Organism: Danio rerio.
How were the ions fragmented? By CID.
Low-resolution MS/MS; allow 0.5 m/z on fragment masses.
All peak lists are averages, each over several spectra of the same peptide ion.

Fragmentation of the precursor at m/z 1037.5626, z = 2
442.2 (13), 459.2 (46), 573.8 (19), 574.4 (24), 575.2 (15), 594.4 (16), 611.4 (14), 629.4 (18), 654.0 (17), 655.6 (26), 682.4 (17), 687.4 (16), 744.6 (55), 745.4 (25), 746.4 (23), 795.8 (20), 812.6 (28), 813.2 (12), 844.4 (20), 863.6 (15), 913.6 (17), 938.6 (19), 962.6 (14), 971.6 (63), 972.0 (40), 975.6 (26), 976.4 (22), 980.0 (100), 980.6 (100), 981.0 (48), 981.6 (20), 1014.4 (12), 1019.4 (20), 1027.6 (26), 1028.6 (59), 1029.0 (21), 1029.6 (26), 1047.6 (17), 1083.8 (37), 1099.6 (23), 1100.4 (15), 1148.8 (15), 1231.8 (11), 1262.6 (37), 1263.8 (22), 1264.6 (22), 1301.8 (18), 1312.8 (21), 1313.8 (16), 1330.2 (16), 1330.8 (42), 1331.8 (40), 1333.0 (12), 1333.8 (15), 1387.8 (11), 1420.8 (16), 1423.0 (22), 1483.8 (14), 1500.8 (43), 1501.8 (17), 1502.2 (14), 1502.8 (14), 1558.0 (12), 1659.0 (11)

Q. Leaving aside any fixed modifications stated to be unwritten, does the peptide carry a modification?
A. Nope.

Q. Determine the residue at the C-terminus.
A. Proline [P].

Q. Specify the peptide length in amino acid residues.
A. Length: 21 residues.

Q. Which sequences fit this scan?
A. QVISLLSAYANAVGLGTTQAP
Certainty: 98%

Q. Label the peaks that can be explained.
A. {"y6": 574.4, "y7": 687.4, "y8": 744.6, "y12": 1099.6, "y13": 1262.6, "y14": 1333.8, "y15": 1420.8, "b8": 812.6, "b9": 975.6, "b12": 1231.8, "b13": 1330.8, "b14": 1387.8, "b15": 1500.8, "b16": 1558.0, "b17": 1659.0, "b13-H2O": 1312.8, "b15-NH3": 1483.8, "y8 isotope": 745.4, "y12 isotope": 1100.4, "b13 isotope": 1331.8, "b15 isotope": 1501.8}

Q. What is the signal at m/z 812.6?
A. At m/z 812.6 the ion is b8, which denotes the first 8 residues (QVISLLSA), charge 1+.